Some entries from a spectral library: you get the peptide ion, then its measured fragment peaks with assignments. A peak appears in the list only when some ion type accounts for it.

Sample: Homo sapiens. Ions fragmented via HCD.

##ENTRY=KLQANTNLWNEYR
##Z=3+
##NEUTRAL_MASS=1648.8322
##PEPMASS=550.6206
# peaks
136.08 [130] = immonium Y
158.09 [101] = y1-NH3
159.09 [661] = immonium W
175.12 [570] = y1
216.10 [113] = internal NT
224.18 [29] = b2-H2O
242.15 [34] = internal LQ
242.19 [65] = b2
301.13 [67] = internal WN
321.16 [102] = y2-NH3
338.18 [656] = y2
352.24 [74] = b3-H2O
353.22 [56] = b3-NH3
370.25 [96] = b3
441.28 [34] = b4
449.22 [74] = y3-H2O
467.23 [152] = y3
538.30 [107] = b5-NH3
555.33 [66] = b5
564.24 [199] = y4-NH3
581.27 [999] = y4
638.36 [71] = b6-H2O
656.38 [33] = b6
750.33 [74] = y5-NH3
752.41 [28] = b7-H2O
753.39 [122] = b7-NH3
767.35 [651] = y5
770.42 [195] = b7
866.48 [80] = b8-NH3
880.43 [111] = y6
883.50 [119] = b8
Probability correct: 0.99